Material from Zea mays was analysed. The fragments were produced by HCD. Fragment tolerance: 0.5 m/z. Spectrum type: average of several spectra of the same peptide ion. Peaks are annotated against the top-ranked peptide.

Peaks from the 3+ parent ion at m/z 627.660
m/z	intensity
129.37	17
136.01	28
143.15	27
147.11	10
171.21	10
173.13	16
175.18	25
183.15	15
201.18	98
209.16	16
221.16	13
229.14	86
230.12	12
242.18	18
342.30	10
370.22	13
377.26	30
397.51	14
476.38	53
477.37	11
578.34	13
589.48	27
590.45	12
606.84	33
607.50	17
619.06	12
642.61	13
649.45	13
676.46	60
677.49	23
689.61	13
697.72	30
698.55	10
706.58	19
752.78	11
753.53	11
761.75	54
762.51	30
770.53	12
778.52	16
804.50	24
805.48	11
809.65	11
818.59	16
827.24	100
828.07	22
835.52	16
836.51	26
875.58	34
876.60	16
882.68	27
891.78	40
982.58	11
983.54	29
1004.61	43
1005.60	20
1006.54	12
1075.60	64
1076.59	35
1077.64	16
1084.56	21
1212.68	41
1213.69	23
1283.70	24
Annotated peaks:
175.18: y1
377.26: y3
476.38: y4
589.48: y5
676.46: y6
804.50: y7
875.58: y8
1004.61: y9
1075.60: y10
1212.68: y11
606.84: y11^2
1283.70: y12
642.61: y12^2
706.58: y13^2
770.53: y14^2
827.24: y15^2
891.78: y16^2
229.14: b2
342.30: b3
882.68: y16-H2O^2
201.18: a2
778.52: a7
477.37: y4 iso1
590.45: y5 iso1
677.49: y6 iso1
805.48: y7 iso1
876.60: y8 iso1
1005.60: y9 iso1
1076.59: y10 iso1
1213.69: y11 iso1
Leading candidate: VELQQAHAEAQSLVAMR
How sure: confident, 99%
Could also be: none close
PTMs: none | Molecular formula: C79H133N25O26S | Calculated monoisotopic mass: 1879.9574 Da | Matched intensity: 63%